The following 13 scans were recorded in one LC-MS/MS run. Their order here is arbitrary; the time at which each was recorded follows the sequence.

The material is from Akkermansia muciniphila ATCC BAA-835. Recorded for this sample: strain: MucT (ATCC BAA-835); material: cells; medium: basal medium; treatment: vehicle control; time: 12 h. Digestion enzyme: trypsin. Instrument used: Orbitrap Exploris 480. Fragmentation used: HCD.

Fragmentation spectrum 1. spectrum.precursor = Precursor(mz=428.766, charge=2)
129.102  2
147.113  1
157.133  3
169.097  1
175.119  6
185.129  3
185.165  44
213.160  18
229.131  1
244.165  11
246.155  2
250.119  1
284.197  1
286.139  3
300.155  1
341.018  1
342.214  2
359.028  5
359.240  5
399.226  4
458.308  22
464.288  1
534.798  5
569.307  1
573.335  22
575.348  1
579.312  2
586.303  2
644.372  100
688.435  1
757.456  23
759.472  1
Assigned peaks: 157.133 (LA-CO internal); 175.119 (y1+); 185.129 (LA internal); 185.165 (a2+); 213.160 (b2+); 229.131 (y2-NH3+); 246.155 (y2+); 284.197 (b3+); 286.139 (ADV internal); 300.155 (LAD internal); 342.214 (y3-NH3+); 359.240 (y3+); 399.226 (b4+); 458.308 (y4+); 573.335 (y5+); 644.372 (y6+); 757.456 (y7+)
Ranking:
1) VLADVLAR	99%
RT: 24.2 min

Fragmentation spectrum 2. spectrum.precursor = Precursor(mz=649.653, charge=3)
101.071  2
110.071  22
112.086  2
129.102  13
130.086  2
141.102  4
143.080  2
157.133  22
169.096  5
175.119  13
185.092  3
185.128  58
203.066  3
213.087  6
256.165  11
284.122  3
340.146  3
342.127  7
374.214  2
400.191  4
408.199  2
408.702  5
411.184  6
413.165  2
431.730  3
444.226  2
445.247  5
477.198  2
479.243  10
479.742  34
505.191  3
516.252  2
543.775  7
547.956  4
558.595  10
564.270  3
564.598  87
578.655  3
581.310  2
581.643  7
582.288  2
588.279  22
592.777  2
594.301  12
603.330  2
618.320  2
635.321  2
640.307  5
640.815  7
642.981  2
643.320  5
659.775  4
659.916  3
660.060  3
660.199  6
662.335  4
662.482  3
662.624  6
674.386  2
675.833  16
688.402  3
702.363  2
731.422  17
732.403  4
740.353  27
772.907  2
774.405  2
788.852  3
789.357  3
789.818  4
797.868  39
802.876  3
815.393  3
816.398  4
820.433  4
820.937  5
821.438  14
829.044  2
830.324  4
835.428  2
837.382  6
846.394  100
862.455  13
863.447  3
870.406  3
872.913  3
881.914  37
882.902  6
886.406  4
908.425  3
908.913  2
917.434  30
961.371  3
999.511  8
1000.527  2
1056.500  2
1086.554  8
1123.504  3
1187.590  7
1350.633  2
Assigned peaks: 101.071 (imm. Q); 110.071 (imm. H); 112.086 (imm. R-NH3); 141.102 (AP-CO internal); 143.080 (AA internal); 157.133 (a2+); 169.096 (AP internal); 175.119 (y1+); 185.092 (PD-CO internal); 185.128 (b2+); 213.087 (PD internal); 256.165 (b3+); 284.122 (APD internal); 342.127 (PDE internal); 374.214 (y3+); 413.165 (APDE internal); 431.730 (y8++); 445.247 (y4+); 505.191 (PDEY internal); 543.775 (y10++); 564.598 (y15+++); 588.279 (y16+++); 594.301 (y11++); 674.386 (y6+); 675.833 (y12++); 731.422 (y7+); 740.353 (y13++); 788.852 (y14-H2O++); 789.357 (y14-NH3++); 797.868 (y14++); 837.382 (y15-H2O++); 846.394 (y15++); 862.455 (y8+); 872.913 (y16-H2O++); 881.914 (y16++); 908.425 (y17-H2O++); 908.913 (y17-NH3++); 917.434 (y17++); 999.511 (y9+); 1086.554 (y10+); 1187.590 (y11+)
Ranking:
1) IAAPDEYTSHMGTKAAQR	99%
RT: 15.4 min

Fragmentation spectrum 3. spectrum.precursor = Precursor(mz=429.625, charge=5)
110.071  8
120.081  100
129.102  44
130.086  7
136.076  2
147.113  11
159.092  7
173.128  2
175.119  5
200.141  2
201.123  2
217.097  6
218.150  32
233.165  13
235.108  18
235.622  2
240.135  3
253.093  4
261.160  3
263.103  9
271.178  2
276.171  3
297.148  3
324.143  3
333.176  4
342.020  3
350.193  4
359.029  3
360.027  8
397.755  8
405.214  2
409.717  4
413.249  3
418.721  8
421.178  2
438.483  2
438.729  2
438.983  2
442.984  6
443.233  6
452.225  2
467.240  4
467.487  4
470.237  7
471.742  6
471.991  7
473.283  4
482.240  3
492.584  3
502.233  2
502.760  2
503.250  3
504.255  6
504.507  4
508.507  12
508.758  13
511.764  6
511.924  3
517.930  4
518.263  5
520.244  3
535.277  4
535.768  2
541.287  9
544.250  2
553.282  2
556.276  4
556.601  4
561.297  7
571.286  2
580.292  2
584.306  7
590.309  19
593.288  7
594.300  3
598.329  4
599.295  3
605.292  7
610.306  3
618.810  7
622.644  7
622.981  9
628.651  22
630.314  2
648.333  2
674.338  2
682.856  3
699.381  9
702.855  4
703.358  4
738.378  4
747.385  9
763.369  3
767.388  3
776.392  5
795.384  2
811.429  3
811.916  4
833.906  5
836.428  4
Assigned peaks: 110.071 (imm. H); 120.081 (imm. F); 129.102 (y1-H2O+); 130.086 (y1-NH3+); 147.113 (y1+); 159.092 (imm. W); 200.141 (y2-H2O+); 201.123 (y2-NH3+); 218.150 (y2+); 233.165 (a2+); 235.108 (FD-CO internal); 235.622 (y4++); 253.093 (HD internal); 261.160 (b2+); 263.103 (FD internal); 276.171 (FK internal); 324.143 (WH internal); 333.176 (y3+); 350.193 (y6++); 405.214 (FKE internal); 409.717 (y7-H2O++); 418.721 (y7++); 452.225 (y4-H2O+); 470.237 (y4+); 482.240 (TKHD internal); 502.760 (y8-H2O++); 503.250 (b8-H2O++); 511.764 (y8++); 520.244 (DFKE internal); 541.287 (y13+++); 553.282 (b9-NH3++); 561.297 (y9++); 590.309 (y14+++); 598.329 (y5+); 610.306 (y10-NH3++); 618.810 (y10++); 628.651 (y15+++); 674.338 (y11-NH3++); 682.856 (y11++); 699.381 (y6+); 738.378 (y12-H2O++); 747.385 (y12++); 763.369 (b6-NH3+); 811.429 (y13++); 836.428 (y7+)
Ranking:
1) LFDFKEKDVWHTKHDAK	99%
RT: 20.2 min

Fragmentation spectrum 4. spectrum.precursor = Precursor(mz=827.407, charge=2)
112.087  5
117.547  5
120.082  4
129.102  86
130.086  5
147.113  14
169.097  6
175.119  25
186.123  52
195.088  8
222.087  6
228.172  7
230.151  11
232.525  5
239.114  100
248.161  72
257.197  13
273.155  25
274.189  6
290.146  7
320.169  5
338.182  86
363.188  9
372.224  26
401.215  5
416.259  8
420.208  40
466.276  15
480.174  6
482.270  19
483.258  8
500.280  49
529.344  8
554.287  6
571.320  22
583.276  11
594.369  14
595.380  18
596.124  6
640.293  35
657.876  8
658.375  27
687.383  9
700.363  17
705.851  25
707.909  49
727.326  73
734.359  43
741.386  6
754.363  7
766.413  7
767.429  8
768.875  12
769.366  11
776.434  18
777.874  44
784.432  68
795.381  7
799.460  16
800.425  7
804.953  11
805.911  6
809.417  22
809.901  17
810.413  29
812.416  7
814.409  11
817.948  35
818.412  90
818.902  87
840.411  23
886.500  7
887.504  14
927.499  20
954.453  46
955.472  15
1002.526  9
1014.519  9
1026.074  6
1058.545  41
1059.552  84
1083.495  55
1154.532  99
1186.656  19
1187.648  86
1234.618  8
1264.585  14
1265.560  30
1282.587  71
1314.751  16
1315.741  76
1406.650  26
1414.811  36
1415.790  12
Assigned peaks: 129.102 (y1-H2O+); 130.086 (y1-NH3+); 147.113 (y1+); 169.097 (b2-H2O+); 186.123 (GK internal); 230.151 (y2-H2O+); 248.161 (y2+); 273.155 (SGK internal); 363.188 (y3+); 372.224 (b4+); 401.215 (SGKQ internal); 420.208 (y4+); 482.270 (b5-H2O+); 483.258 (b5-NH3+); 500.280 (b5+); 554.287 (b6-NH3+); 571.320 (b6+); 583.276 (y5+); 640.293 (y6+); 700.363 (b7+); 705.851 (y13++); 727.326 (y7+); 734.359 (y14++); 754.363 (b15++); 768.875 (y15-H2O++); 769.366 (y15-NH3++); 777.874 (y15++); 814.409 (b8+); 818.412 (precursor-H2O++); 818.902 (precursor-NH3++); 840.411 (y8+); 927.499 (b9+); 954.453 (y9+); 1014.519 (b10+); 1083.495 (y10+); 1154.532 (y11+); 1234.618 (b12+); 1264.585 (y12-H2O+); 1265.560 (y12-NH3+); 1282.587 (y12+); 1406.650 (b14+)
Ranking:
1) VSGKQAENISGYGDTK	99%
Likely interfering peptide: THVKKGDEVEIIAGR, 2+, precursor 826.46. Ions: 175.119 (y1+); 239.114 (b2+); 338.182 (b3+); 416.259 (y4+); 466.276 (b4+); 529.344 (y5+); 594.369 (b5+); 886.500 (y8+); 1058.545 (y10+)
RT: 11.9 min

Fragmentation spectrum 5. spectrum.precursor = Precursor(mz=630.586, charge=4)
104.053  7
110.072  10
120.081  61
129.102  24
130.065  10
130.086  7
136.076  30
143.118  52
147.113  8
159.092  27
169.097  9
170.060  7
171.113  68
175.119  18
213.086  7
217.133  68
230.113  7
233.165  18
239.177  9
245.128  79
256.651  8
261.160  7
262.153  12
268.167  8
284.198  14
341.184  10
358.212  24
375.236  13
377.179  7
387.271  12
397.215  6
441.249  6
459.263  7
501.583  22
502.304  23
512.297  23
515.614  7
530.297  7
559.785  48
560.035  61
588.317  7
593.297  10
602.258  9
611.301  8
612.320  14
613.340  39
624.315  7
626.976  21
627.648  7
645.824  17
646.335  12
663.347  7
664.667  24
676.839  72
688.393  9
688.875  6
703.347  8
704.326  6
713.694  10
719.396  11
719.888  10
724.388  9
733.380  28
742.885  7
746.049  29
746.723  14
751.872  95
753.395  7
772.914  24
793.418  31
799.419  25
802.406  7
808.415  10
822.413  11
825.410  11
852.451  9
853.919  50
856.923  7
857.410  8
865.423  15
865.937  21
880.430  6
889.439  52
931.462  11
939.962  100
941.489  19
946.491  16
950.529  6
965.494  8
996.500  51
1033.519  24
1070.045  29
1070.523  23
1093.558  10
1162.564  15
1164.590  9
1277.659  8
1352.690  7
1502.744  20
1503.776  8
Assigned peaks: 110.072 (imm. H); 120.081 (imm. F); 143.118 (a2+); 159.092 (imm. W); 171.113 (b2+); 175.119 (y1+); 213.086 (PD internal); 230.113 (TAG internal); 233.165 (FI-CO internal); 245.128 (y2-NH3+); 256.651 (y4++); 261.160 (FI internal); 262.153 (y2+); 284.198 (b3+); 341.184 (PDK internal); 358.212 (y3-NH3+); 375.236 (y3+); 459.263 (PFIT internal); 501.583 (y12+++); 512.297 (y4+); 530.297 (PFITA internal); 559.785 (y19++++); 560.035 (y19++++ isotope); 593.297 (y15+++); 613.340 (y5+); 626.976 (y16+++); 645.824 (y10++); 664.667 (y17+++); 703.347 (y11++); 704.326 (PDKESF internal); 713.694 (y18+++); 746.049 (y19+++); 751.872 (y12++); 753.395 (b20+++); 799.419 (y6+); 825.410 (y13++); 852.451 (b16-NH3++); 853.919 (y14++); 880.430 (y15-H2O++); 889.439 (y15++); 931.462 (y16-NH3++); 939.962 (y16++); 946.491 (y7+); 996.500 (y17++); 1033.519 (y8+); 1070.045 (y18++); 1162.564 (y9+); 1164.590 (b21-NH3++); 1502.744 (y12+)
Ranking:
1) AVIPFITAGFPDKESFWTHLSR	99%
RT: 44.0 min

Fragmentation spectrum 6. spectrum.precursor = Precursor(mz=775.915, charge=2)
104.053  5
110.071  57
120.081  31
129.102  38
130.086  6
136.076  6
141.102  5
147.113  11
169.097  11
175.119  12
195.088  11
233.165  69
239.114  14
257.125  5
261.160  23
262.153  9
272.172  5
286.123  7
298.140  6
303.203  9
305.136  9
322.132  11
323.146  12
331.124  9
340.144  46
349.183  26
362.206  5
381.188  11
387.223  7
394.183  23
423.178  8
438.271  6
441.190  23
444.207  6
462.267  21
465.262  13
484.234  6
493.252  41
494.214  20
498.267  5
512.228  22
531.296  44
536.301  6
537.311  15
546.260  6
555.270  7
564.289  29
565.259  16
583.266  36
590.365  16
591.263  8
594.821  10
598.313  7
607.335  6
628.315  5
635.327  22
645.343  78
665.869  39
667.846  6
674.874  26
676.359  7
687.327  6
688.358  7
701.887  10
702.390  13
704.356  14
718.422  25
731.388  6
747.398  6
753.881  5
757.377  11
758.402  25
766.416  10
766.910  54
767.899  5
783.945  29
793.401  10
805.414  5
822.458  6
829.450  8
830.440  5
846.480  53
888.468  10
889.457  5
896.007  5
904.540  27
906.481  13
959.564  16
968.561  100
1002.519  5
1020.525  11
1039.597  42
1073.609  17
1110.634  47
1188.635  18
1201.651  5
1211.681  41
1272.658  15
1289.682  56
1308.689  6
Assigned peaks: 104.053 (imm. M); 110.071 (imm. H); 129.102 (y1-H2O+); 130.086 (y1-NH3+); 141.102 (AP-CO internal); 147.113 (y1+); 169.097 (AP internal); 239.114 (HT internal); 286.123 (PMG internal); 303.203 (y3+); 322.132 (b3-H2O+); 340.144 (b3+); 381.188 (HTAA internal); 423.178 (b4-H2O+); 438.271 (PILN internal); 441.190 (b4+); 484.234 (a5+); 494.214 (b5-H2O+); 512.228 (b5+); 531.296 (y5+); 555.270 (a6+); 565.259 (b6-H2O+); 583.266 (b6+); 628.315 (y6-NH3+); 645.343 (y6+); 665.869 (y13-H2O++); 674.874 (y13++); 731.388 (y14-H2O++); 766.910 (precursor-H2O++); 793.401 (b8+); 888.468 (b9-H2O+); 906.481 (b9+); 968.561 (y9+); 1002.519 (b10-H2O+); 1020.525 (b10+); 1039.597 (y10+); 1110.634 (y11+); 1211.681 (y12+)
Ranking:
1) AMHTAAPILNPMGVK	99%
RT: 25.9 min

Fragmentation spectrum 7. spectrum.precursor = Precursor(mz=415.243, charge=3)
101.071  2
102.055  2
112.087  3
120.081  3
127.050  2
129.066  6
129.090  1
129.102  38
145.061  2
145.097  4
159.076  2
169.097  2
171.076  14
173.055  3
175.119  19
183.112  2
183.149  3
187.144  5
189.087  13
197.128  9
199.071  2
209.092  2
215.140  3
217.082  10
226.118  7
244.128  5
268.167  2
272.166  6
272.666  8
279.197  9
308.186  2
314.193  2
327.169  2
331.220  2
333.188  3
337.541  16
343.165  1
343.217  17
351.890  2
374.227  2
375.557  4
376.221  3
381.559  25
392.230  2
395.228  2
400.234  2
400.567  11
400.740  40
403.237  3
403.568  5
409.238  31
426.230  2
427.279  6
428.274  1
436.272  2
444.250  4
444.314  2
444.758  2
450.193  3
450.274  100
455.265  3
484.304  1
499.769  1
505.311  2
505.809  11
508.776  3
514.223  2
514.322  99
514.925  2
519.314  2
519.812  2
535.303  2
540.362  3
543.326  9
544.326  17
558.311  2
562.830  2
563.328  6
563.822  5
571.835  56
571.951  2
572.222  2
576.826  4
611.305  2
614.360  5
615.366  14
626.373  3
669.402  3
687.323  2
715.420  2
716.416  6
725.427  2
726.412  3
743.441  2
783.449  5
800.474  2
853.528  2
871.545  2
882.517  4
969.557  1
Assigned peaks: 102.055 (imm. E); 112.087 (imm. R-NH3); 175.119 (y1+); 189.087 (a2+); 199.071 (b2-H2O+); 217.082 (b2+); 244.128 (DK internal); 279.197 (y4++); 314.193 (y2-NH3+); 327.169 (b3-H2O+); 331.220 (y2+); 343.217 (y8+++); 381.559 (y9+++); 392.230 (y6-NH3++); 400.740 (y6++); 409.238 (precursor-H2O+++); 426.230 (b4-H2O+); 427.279 (y3-NH3+); 444.250 (b4+); 450.274 (y7++); 505.311 (y8-H2O++); 505.809 (y8-NH3++); 514.322 (y8++); 535.303 (b9++); 540.362 (y4-NH3+); 562.830 (y9-H2O++); 563.328 (y9-NH3++); 571.835 (y9++); 669.402 (y5-NH3+); 783.449 (y6-NH3+); 800.474 (y6+); 882.517 (y7-NH3+)
Ranking:
1) TDKVNELLRR	99%
RT: 14.7 min

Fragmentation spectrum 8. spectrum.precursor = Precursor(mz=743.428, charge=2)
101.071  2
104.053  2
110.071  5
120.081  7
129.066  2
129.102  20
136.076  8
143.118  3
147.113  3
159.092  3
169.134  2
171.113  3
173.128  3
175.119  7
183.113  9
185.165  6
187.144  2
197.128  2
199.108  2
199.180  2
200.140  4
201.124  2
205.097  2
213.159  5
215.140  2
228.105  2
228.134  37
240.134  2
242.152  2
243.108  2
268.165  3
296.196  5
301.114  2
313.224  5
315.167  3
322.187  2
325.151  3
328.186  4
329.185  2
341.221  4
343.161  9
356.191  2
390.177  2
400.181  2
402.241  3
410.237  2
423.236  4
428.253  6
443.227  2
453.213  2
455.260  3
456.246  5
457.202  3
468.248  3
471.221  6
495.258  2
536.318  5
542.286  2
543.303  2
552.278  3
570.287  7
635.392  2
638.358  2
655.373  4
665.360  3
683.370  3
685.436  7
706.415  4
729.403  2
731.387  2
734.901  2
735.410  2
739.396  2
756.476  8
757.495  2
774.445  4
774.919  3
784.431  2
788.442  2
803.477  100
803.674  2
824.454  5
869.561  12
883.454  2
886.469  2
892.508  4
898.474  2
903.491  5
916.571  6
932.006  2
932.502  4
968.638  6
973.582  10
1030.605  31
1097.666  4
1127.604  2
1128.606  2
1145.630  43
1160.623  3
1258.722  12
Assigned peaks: 101.071 (a2+); 120.081 (imm. F); 129.066 (b2+); 143.118 (AV-CO internal); 171.113 (AV internal); 175.119 (y1+); 185.165 (VL-CO internal); 187.144 (LT-CO internal); 197.128 (LT-H2O internal); 200.140 (a3+); 213.159 (VL internal); 215.140 (LT internal); 228.134 (b3+); 268.165 (GIP internal); 313.224 (a4+); 322.187 (y2+); 328.186 (VLD internal); 341.221 (b4+); 343.161 (LDGG internal); 402.241 (y7++); 423.236 (y3+); 428.253 (a5+); 456.246 (b5+); 495.258 (b6-H2O+); 536.318 (y4+); 552.278 (b7-H2O+); 570.287 (b7+); 635.392 (y5+); 655.373 (a8+); 665.360 (b8-H2O+); 683.370 (b8+); 803.477 (y7+); 916.571 (y8+); 973.582 (y9+); 1030.605 (y10+); 1128.606 (y11-NH3+); 1145.630 (y11+); 1258.722 (y12+)
Ranking:
1) GAVLDGGIPAVLTFR	99%
RT: 42.0 min

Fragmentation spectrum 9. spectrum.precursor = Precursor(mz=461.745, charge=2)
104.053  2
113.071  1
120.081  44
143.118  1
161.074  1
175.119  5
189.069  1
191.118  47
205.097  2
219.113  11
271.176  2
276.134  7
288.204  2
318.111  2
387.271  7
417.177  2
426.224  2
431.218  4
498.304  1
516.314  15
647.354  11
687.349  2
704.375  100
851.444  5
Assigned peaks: 104.053 (imm. M); 120.081 (imm. F); 161.074 (GM-CO internal); 175.119 (y1+); 189.069 (GM internal); 191.118 (a2+); 205.097 (FG internal); 219.113 (b2+); 271.176 (y2-NH3+); 276.134 (b3+); 288.204 (y2+); 318.111 (GME internal); 387.271 (y3+); 417.177 (GMEV internal); 426.224 (y7++); 498.304 (y4-H2O+); 516.314 (y4+); 647.354 (y5+); 687.349 (y6-NH3+); 704.375 (y6+); 851.444 (y7+)
Ranking:
1) AFGMEVLR	99%
RT: 29.1 min

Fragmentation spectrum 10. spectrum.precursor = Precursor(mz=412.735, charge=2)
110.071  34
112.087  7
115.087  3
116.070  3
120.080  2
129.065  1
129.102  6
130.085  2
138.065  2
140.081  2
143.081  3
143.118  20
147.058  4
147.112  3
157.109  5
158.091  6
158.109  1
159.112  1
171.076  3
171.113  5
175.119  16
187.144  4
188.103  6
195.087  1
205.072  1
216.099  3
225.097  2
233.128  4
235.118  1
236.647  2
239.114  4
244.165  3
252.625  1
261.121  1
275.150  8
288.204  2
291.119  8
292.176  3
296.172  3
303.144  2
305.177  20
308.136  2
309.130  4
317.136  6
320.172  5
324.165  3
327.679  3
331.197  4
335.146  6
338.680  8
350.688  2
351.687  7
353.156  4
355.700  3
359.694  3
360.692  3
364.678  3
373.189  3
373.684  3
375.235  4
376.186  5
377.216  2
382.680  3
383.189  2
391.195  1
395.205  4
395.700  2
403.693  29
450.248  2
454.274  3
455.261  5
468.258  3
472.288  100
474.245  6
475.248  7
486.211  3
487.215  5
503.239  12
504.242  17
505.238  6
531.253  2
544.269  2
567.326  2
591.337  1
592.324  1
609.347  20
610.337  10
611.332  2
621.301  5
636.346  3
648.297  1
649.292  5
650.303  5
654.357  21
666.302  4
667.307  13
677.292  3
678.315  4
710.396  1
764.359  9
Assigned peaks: 110.071 (imm. H); 129.102 (y1-H2O+); 130.085 (y1-NH3+); 143.118 (a2+); 147.112 (y1+); 171.113 (b2+); 244.165 (y2+); 327.679 (y6++); 331.197 (y3+); 377.216 (y7++); 450.248 (y4-H2O+); 468.258 (y4+); 567.326 (y5+); 636.346 (y6-H2O+); 654.357 (y6+)
Ranking:
1) AVSVHSPK	99%
RT: 7.5 min

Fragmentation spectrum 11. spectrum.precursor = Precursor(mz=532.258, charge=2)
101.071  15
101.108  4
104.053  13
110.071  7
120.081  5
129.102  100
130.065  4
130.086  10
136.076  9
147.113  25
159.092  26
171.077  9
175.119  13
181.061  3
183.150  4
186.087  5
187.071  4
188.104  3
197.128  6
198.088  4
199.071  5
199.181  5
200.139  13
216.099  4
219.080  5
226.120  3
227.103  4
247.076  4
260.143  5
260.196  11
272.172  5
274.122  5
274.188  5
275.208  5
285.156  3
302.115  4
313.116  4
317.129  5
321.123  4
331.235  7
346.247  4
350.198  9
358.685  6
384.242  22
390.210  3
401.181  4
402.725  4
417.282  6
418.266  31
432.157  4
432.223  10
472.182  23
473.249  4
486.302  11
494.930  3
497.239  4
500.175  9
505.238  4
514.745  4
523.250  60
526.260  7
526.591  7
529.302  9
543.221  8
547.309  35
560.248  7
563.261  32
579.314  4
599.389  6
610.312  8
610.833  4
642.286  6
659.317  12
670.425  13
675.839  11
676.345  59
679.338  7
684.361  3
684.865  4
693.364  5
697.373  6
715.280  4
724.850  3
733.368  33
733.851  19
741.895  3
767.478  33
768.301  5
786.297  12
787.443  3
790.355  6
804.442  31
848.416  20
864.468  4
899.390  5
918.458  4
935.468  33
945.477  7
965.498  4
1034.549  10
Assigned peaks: 101.071 (a1+); 101.108 (imm. K); 129.102 (y1-H2O+); 130.086 (y1-NH3+); 147.113 (y1+); 159.092 (imm. W); 188.104 (a2+); 198.088 (b2-H2O+); 199.071 (b2-NH3+); 216.099 (b2+); 260.196 (y2+); 313.116 (b3-H2O+); 331.235 (y3+); 358.685 (y6-NH3++); 418.266 (y4+); 500.175 (b4-NH3+); 523.250 (precursor-H2O++); 529.302 (y5-H2O+); 547.309 (y5+); 848.416 (y7+); 899.390 (b8-H2O+)
Ranking:
1) QSDWESALK	99%
RT: 25.0 min

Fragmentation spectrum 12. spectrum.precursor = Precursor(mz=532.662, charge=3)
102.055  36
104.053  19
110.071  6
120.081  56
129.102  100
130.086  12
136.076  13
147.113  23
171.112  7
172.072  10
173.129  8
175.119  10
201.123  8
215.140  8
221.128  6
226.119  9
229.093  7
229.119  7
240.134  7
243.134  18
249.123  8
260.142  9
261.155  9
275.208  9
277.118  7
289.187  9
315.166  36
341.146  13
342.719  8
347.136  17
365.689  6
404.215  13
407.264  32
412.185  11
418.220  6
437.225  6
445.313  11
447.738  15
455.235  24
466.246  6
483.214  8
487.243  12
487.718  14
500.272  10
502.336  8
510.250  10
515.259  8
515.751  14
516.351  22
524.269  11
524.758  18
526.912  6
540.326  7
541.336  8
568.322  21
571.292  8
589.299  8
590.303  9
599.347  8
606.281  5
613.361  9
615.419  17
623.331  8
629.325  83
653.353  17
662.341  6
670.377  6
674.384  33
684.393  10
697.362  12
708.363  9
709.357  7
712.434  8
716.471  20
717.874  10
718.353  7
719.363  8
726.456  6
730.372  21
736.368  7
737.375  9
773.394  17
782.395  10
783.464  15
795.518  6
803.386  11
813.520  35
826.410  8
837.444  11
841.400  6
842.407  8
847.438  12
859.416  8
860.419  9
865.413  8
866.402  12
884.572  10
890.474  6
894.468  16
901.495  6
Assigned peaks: 102.055 (imm. E); 129.102 (y1-H2O+); 130.086 (y1-NH3+); 147.113 (y1+); 215.140 (a2+); 243.134 (b2+); 275.208 (y2+); 407.264 (y8++); 445.313 (y4+); 500.272 (b4+); 516.351 (y5+); 613.361 (b5+); 615.419 (y6+); 716.471 (y7+); 783.464 (b7+); 813.520 (y8+)
Ranking:
1) IEKEIVAPTVAGLKK	99%
Likely interfering peptide: MKVETFETPQDAAK, 3+, precursor 532.26. Ions: 260.142 (b2+); 289.187 (y3+); 404.215 (y4+); 589.299 (b5+); 629.325 (y6+); 730.372 (y7+); 736.368 (b6+); 859.416 (y8+); 865.413 (b7+)
RT: 19.1 min

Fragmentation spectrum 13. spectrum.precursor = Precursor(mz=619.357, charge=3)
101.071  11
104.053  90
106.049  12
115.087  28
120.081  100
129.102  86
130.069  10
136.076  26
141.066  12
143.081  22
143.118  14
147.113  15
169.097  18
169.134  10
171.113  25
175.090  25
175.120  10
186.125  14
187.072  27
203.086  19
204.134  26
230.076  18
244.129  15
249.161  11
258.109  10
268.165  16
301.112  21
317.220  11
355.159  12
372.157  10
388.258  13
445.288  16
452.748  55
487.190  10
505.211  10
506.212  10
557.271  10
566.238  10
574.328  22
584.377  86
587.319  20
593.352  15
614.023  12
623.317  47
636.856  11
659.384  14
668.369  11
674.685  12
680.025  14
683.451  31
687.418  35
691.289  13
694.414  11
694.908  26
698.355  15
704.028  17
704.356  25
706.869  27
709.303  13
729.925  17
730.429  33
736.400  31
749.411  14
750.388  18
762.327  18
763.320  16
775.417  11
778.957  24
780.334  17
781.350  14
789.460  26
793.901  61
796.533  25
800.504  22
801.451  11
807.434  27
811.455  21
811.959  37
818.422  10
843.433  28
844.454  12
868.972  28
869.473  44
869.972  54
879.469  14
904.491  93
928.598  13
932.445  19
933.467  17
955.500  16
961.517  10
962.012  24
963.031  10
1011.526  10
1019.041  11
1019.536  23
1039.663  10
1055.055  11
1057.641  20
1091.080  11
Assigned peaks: 120.081 (imm. F); 129.102 (y1-H2O+); 147.113 (y1+); 186.125 (y2-H2O+); 204.134 (y2+); 317.220 (y3+); 388.258 (y4+); 557.271 (b6+); 584.377 (y6+); 587.319 (b11++); 636.856 (b12++); 683.451 (y7+); 778.957 (y15++); 796.533 (y8+); 932.445 (b9+); 1039.663 (y10+)
Ranking:
1) NGKDAAFLDKLVPVALGK	90%
Likely interfering peptide: QSTMGFGAMAADNADYAAMKEKILEAARK, 5+, precursor 618.70. Ions: 445.288 (y4+); 505.211 (b5+); 687.418 (y6+); 709.303 (b7+); 780.334 (b8+); 800.504 (y7+); 928.598 (y8+); 1057.641 (y9+)
RT: 34.7 min